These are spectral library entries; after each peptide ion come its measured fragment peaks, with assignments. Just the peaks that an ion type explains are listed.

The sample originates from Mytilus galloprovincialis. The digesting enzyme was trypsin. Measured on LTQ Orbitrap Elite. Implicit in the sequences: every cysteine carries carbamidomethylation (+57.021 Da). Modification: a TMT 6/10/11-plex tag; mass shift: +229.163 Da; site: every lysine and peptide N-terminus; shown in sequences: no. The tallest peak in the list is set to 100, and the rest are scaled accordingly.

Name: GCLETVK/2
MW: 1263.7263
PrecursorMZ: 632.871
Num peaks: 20
230.170 100 tag ion
259.197 5 a(1)
287.191 8 b(1)
376.276 31 y(1)
419.228 13 a(2)
447.223 22 b(2)
475.344 14 y(2)
532.311 9 a(3)
560.305 10 b(3)
576.390 18 y(3)
661.353 12 a(4)
689.349 39 b(4)
705.434 12 y(4)
762.401 9 a(5)
772.385 3 b(5)-18
790.397 37 b(5)
818.517 9 y(5)
889.469 16 b(6)
978.545 7 y(6)
1264.735 21 precursor
Estimated probability: 0.95

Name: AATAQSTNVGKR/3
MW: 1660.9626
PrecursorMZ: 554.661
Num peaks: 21
101.071 22 imm(Q)
175.119 41 y(1)
230.170 100 tag ion
273.213 29 a(1)
301.207 40 b(1)
372.245 33 b(2)
455.279 11 b(3)-18
473.293 52 b(3)
515.353 10 y(2)-17
544.329 89 b(4)
572.372 52 y(3)-17
589.398 20 y(3)
671.440 29 y(4)-17
672.387 53 b(5)
785.484 15 y(5)-17
802.511 15 y(5)
973.557 25 y(7)-17
974.512 16 b(8)
990.587 20 y(7)
1101.614 26 y(8)-17
1189.677 40 y(9)
Estimated probability: 0.99

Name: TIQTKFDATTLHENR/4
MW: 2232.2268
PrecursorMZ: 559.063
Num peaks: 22
101.071 10 imm(Q)
110.071 75 imm(H)
120.081 29 imm(F)
158.092 7 y(1)-17
175.119 17 y(1)
230.170 100 tag ion
272.134 4 y(2)-17
289.162 19 y(2)
331.218 19 b(1)
418.204 30 y(3)
444.303 30 b(2)
538.238 18 y(4)-17
555.263 75 y(4)
572.363 11 b(3)
646.885 7 b(7)^2
668.348 30 y(5)
721.408 8 int TKFD
769.392 29 y(6)
870.445 10 y(7)
941.479 12 y(8)
1056.510 8 y(9)
1203.578 9 y(10)
Estimated probability: 0.99

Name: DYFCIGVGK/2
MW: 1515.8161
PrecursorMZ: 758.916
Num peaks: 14
120.081 12 imm(F)
136.076 12 imm(Y)
230.170 100 tag ion
345.198 33 b(1)
376.275 11 y(1)
433.297 14 y(2)
508.259 18 b(2)
589.385 18 y(4)
627.332 13 a(3)
655.326 18 b(3)
702.469 9 y(5)
787.363 19 a(4)
815.356 27 b(4)
985.460 23 b(6)
Estimated probability: 0.99

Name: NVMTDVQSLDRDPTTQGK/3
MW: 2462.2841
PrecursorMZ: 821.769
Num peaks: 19
101.070 9 imm(Q)
230.170 90 tag ion
316.216 11 a(1)
344.212 53 b(1)
376.276 7 y(1)
415.286 18 a(2)
433.297 27 y(2)
443.280 23 b(2)
546.329 10 a(3)
561.354 11 y(3)
574.321 23 b(3)
662.399 21 y(4)
763.448 6 y(5)
790.395 100 b(5)
860.502 94 y(6)
889.464 49 b(6)
1017.519 25 b(7)
1104.546 13 b(8)
1332.656 16 b(10)
Estimated probability: 0.99